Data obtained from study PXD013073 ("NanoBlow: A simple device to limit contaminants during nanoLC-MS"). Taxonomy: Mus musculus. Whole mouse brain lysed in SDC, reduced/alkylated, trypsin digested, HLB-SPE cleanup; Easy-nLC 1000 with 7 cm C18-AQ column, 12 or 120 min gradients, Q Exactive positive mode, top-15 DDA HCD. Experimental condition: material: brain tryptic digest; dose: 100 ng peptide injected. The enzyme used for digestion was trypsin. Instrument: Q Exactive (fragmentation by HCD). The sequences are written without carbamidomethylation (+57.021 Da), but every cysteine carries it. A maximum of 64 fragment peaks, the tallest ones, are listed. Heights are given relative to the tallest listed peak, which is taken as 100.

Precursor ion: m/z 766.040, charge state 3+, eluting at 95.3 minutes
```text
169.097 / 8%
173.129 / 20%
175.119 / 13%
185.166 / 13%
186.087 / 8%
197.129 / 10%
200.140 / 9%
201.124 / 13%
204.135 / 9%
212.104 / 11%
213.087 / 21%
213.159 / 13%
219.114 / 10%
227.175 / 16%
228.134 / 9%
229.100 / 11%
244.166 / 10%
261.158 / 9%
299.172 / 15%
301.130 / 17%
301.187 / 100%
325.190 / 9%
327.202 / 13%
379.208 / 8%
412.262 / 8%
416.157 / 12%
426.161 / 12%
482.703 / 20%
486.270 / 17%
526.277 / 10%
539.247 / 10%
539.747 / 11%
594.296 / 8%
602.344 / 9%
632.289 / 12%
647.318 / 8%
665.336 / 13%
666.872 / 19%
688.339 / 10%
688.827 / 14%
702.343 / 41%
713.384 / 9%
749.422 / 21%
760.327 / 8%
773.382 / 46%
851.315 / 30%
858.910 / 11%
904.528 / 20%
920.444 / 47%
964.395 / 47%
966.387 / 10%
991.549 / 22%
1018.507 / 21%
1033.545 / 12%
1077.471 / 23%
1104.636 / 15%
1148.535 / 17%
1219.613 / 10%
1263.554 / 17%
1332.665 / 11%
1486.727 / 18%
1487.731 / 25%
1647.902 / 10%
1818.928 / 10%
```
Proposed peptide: YHDFGCALLAN[Deamidated]LFASEGQPGK, probability 0.95 or YHDFGCALLANLFASEGQPGK with an M+1 precursor, probability 0.05
The 1 Da shift has two readings: isotope or deamidation.
Cleavages seen: 13 of 20 | Order not fixed by the main ion series: Y1-H2, F4-A7, S15-E16, G17-Q18, G20-K21
Fragment annotation for the leading candidate: 186.087: GQ internal, 204.135: y2, 219.114: FA internal, 227.175: LL internal, 261.158: LF internal, 301.130: b2, 301.187: y3, 416.157: b3, 426.161: b7^2, 482.703: b8^2, 486.270: y5, 539.247: b9^2, 539.747: b9^2 13C, 632.289: b11^2, 688.827: b12^2, 702.343: y7, 773.382: y8, 851.315: b7, 858.910: y17-NH3^2, 920.444: y9, 964.395: b8, 1033.545: y10, 1077.471: b9, 1148.535: b10, 1219.613: y12, 1263.554: b11, 1332.665: y13